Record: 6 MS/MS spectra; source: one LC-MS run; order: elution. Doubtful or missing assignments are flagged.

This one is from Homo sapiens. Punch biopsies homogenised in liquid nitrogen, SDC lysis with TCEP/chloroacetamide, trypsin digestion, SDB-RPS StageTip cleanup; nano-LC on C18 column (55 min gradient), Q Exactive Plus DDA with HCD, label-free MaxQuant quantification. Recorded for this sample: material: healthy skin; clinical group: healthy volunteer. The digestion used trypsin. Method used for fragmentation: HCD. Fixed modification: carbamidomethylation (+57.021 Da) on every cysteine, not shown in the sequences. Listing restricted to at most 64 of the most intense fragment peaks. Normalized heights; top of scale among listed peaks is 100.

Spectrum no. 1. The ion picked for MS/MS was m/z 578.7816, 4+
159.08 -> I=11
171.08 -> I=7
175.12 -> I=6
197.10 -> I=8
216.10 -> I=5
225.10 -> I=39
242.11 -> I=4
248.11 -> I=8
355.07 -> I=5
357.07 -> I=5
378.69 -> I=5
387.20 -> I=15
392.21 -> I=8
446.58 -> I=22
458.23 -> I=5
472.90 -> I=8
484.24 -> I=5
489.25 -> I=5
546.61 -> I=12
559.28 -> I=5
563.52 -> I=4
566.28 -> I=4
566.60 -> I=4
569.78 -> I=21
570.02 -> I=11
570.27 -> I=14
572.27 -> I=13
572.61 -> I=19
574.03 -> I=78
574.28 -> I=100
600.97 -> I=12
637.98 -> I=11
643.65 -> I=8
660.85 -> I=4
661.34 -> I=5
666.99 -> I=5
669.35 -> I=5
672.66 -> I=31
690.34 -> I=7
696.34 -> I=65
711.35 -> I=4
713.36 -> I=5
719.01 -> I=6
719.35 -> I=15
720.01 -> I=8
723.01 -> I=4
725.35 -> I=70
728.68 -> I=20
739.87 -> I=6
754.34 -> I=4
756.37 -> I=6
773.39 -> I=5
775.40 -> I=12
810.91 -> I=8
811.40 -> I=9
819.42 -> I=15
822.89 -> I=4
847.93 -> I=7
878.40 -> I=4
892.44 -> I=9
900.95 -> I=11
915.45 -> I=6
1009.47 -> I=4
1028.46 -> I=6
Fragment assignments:
- internal SA, 159.08
- y1, 175.12
- a2, 197.10
- internal SQ, 216.10
- b2, 225.10
- internal PGS, 242.11
- y8-NH3++, 378.69
- y8++, 387.20
- y13+++, 446.58
- y10++, 484.24
- y16+++, 546.61
- precursor-H2O++++, 574.03
- precursor-NH3++++, 574.28
- y17+++, 600.97
- y18+++, 643.65
- y13-NH3++, 660.85
- y13++, 669.35
- y19+++, 672.66
- y20+++, 696.34
- y21+++, 725.35
- y8-NH3, 756.37
- y8, 773.39
- y16-NH3++, 810.91
- y16-NH3++ isotope, 811.40
- y16++, 819.42
- y17++, 900.95
Peptide: HSASQYGQDTIRGHPGSSRGGR isolated at M+1
Conf.: 0.90
Backbone bonds with an ion: 10 of 21 | Organism: Homo sapiens | Order not shown by the fragments: G7-D9, T10-R12, G13-H14, P15-G21

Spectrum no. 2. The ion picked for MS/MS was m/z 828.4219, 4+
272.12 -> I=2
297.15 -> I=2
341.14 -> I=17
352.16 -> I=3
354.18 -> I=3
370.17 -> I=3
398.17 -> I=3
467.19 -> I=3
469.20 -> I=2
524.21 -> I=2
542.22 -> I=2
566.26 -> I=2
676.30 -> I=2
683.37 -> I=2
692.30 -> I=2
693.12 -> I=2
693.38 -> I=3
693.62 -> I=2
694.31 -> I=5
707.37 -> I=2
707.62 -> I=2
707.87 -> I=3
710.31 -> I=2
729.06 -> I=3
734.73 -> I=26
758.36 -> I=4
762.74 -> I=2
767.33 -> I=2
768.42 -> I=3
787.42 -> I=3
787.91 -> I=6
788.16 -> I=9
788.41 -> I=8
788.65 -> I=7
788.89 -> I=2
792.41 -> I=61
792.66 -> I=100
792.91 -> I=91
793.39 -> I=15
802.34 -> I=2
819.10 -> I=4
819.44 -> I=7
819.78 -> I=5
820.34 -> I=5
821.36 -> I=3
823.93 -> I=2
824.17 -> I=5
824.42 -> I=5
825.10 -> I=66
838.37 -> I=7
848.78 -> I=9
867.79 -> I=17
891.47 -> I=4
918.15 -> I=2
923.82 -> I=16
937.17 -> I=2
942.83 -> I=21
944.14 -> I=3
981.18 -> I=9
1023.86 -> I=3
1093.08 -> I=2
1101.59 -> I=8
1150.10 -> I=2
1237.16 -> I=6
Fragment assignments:
- internal P(ox)GT, 272.12
- internal PAGA, 297.15
- internal PGAD, 341.14
- b5-H2O, 352.16
- b5, 370.17
- internal PGADG, 398.17
- b6-H2O, 467.19
- b7-H2O, 524.21
- b7, 542.22
- y20+++, 683.37
- b9-H2O, 692.30
- b9, 710.31
- y22+++, 734.73
- b10, 767.33
- y23+++, 768.42
- y24+++, 787.42
- precursor-H2O++++, 823.93
- precursor-NH3++++, 824.17
- precursor-NH3++++ isotope, 824.42
- y25+++, 825.10
- b11, 838.37
- y26+++, 848.78
- y27+++, 867.79
- y28+++, 891.47
- y29+++, 923.82
- y30+++, 942.83
- y31+++, 981.18
- y33+++, 1023.86
- y22-NH3++, 1093.08
- y22++, 1101.59
- y25++, 1237.16
Peptide: GSPGADGPAGAP(ox)GTPGPQGIAGQRGVVGLP(ox)GQRGER
Conf.: 0.20
Other candidates: GSPGADGPAGAP(ox)GTP(ox)GPQGIAGQRGVVGLPGQRGER (0.15)

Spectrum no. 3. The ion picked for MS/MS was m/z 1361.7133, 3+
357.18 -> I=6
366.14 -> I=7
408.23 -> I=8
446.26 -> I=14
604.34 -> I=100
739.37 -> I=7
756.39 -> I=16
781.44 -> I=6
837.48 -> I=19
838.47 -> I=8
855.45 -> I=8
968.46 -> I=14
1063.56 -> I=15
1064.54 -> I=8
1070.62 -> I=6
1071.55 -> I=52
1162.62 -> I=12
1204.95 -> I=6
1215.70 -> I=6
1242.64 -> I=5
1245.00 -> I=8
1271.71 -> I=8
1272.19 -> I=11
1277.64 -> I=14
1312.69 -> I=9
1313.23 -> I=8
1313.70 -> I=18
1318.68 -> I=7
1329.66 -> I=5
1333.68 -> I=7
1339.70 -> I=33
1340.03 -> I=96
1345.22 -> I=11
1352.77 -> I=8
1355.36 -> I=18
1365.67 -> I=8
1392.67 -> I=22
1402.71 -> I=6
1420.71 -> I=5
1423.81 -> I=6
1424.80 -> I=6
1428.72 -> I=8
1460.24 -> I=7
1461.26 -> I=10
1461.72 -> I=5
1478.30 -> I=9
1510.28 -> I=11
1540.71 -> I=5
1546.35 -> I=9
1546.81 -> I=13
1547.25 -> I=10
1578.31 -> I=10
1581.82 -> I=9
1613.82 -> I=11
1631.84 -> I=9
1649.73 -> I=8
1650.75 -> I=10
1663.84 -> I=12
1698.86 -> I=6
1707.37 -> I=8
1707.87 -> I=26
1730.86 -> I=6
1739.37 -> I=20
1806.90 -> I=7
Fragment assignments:
- b4, 357.18
- y3, 408.23
- y5, 604.34
- b8-NH3, 739.37
- b8, 756.39
- y14++, 837.48
- b9, 855.45
- b11, 1063.56
- b12, 1162.62
- y10, 1215.70
- y23++, 1271.71
- b13, 1277.64
- b26++, 1329.66
- precursor-CH4SO+++, 1339.70
- precursor-CH4SO+++ isotope, 1340.03
- y24++, 1345.22
- y11, 1352.77
- precursor-NH3+++, 1355.36
- b14, 1392.67
- y25++, 1402.71
- y12, 1423.81
- y26++, 1460.24
- y28++, 1578.31
- y29-CH4SO++, 1581.82
- y29++, 1613.82
- y31++, 1698.86
- b33-NH3++, 1730.86
- b33++, 1739.37
Peptide: VADALTNAVAHVDDM(ox)PNALSALSDLHAHKLRVDPVNFK isolated at M+2
Conf.: 0.80
Other candidates: VADALTNAVAHVDDMP(ox)NALSALSDLHAHKLRVDPVNFK isolated at M+2 (0.10)
Organism: Homo sapiens

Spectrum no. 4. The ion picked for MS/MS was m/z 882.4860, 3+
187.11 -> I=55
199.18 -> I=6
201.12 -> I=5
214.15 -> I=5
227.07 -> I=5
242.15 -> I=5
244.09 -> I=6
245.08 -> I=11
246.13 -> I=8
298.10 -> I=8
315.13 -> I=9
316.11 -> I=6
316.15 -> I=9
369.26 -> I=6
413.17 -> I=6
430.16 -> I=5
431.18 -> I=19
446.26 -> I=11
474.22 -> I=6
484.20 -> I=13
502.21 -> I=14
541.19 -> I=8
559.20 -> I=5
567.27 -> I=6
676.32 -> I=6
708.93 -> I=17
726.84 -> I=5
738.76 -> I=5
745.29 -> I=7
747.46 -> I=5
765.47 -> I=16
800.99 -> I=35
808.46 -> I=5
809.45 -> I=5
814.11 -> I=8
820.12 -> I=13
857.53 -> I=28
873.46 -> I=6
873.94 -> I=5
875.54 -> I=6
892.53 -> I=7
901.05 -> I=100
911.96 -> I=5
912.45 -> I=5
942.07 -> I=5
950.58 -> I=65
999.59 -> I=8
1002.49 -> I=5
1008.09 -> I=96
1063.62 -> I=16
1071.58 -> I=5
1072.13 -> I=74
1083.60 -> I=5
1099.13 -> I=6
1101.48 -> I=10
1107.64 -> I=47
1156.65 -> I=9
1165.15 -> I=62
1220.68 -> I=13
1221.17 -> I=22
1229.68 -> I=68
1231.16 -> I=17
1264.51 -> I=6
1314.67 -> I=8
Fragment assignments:
- b2, 187.11
- internal SL, 201.12
- internal ED-H2O, 227.07
- internal QD, 244.09
- internal ED, 245.08
- internal EDA-H2O, 298.10
- internal DAQ, 315.13
- internal EDA, 316.11
- b3, 316.15
- b4-H2O, 413.17
- internal DAQD, 430.16
- b4, 431.18
- a5, 474.22
- b5-H2O, 484.20
- b5, 502.21
- y13++, 708.93
- y7, 747.46
- y14++, 765.47
- y15++, 800.99
- y23+++, 820.12
- y16++, 857.53
- y8, 875.54
- y17-NH3++, 892.53
- y17++, 901.05
- y18-NH3++, 942.07
- y18++, 950.58
- y19-NH3++, 999.59
- y19++, 1008.09
- y20-NH3++, 1063.62
- y20++, 1072.13
- y21-NH3++, 1099.13
- y21++, 1107.64
- y22-NH3++, 1156.65
- y22++, 1165.15
- y23-H2O++, 1220.68
- y23-NH3++, 1221.17
- y23++, 1229.68
Peptide: SVEDAQDVSLALTQRGVKVFAVGVR isolated at M+1
Conf.: 0.99
Backbone bonds with an ion: 13 of 24 | Organism: Homo sapiens | Order not shown by the fragments: S1-V2, T13-V17, V19-R25

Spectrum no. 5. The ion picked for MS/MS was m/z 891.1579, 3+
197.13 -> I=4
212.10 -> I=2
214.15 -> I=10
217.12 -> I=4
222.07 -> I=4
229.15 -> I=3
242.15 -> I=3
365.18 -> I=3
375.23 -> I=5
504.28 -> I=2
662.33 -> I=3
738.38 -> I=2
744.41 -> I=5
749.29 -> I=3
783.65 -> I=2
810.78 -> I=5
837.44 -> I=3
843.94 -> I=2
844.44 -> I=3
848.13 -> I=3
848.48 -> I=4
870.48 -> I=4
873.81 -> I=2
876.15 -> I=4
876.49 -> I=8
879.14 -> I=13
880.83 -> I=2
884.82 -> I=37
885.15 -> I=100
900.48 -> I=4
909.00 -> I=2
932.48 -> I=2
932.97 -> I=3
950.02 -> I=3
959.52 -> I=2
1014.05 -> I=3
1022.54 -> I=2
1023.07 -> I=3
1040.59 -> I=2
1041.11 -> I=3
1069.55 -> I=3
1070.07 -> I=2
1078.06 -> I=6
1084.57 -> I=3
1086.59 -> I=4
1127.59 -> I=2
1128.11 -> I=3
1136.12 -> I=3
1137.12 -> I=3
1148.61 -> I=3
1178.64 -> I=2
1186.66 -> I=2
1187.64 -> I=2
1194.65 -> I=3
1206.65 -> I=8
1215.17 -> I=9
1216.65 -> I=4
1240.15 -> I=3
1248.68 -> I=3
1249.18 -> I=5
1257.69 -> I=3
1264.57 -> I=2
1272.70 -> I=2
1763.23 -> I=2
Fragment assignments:
- a2, 214.15
- b2, 242.15
- y3, 375.23
- y4, 504.28
- b7-NH3, 738.38
- y12++, 744.41
- b8-NH3, 837.44
- y14-NH3++, 843.94
- y14-NH3++ isotope, 844.44
- precursor-H2O+++, 884.82
- precursor-NH3+++, 885.15
- y15-NH3++, 900.48
- y15++, 909.00
- y16-NH3++, 950.02
- y17-NH3++, 1014.05
- y18-NH3++, 1078.06
- y18++, 1086.59
- y19++, 1136.12
- b20++, 1148.61
- y20++, 1186.66
- y21-NH3++, 1206.65
- y21++, 1215.17
- b22-NH3++, 1240.15
- b22++, 1248.68
- b22++ isotope, 1249.18
Peptide: QLGTVQQVISERVTQLTREELSR isolated at M+1
Conf.: 0.90
Backbone bonds with an ion: 9 of 22 | Organism: Homo sapiens | Order not shown by the fragments: Q1-L2, Q6-V8, I9-E11, R12-E19, L21-S22

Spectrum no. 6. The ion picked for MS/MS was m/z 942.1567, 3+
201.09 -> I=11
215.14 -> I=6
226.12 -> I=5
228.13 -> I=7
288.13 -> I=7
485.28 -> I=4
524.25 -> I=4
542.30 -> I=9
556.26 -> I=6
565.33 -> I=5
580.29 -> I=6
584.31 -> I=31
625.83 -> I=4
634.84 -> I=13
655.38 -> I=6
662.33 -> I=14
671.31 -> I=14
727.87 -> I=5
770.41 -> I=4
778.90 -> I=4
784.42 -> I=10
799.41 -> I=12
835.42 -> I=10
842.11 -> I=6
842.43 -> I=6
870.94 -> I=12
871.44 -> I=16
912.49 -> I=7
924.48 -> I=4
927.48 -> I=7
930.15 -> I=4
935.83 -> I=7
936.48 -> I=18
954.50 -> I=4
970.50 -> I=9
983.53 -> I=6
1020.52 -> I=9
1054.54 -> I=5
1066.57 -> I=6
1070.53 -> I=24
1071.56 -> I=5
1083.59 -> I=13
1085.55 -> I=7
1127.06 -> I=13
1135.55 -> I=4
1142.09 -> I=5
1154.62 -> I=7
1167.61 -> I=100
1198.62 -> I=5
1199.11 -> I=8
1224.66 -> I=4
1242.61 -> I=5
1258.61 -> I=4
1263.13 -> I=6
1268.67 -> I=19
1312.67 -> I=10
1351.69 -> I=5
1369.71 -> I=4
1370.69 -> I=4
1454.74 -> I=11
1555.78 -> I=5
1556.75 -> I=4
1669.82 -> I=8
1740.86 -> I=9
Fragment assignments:
- b2, 201.09
- internal NL, 228.13
- internal TW, 288.13
- internal KNLE, 485.28
- y4, 524.25
- b5, 542.30
- y10++, 584.31
- b12-H2O++, 625.83
- b12++, 634.84
- b6, 655.38
- y5, 671.31
- y12++, 727.87
- b7, 784.42
- y6, 799.41
- y15++, 835.42
- y16++, 870.94
- y16++ isotope, 871.44
- y7, 912.49
- y17++, 927.48
- precursor-H2O+++, 935.83
- b8, 970.50
- y8, 983.53
- y18++, 1020.52
- b9-NH3, 1066.57
- b9, 1083.59
- b21-NH3++, 1142.09
- b10, 1154.62
- y10, 1167.61
- y21++, 1198.62
- b12, 1268.67
- b13-H2O, 1351.69
- b13, 1369.71
- y12, 1454.74
- b14, 1555.78
- y15, 1669.82
- y16, 1740.86
Peptide: EAVKNLEWIAGGTWTPSALKFAYDR isolated at M+1
Conf.: 0.99
Backbone bonds with an ion: 17 of 24 | Organism: Homo sapiens | Order not shown by the fragments: E1-A2, V3-K4, P16-S17, A22-R25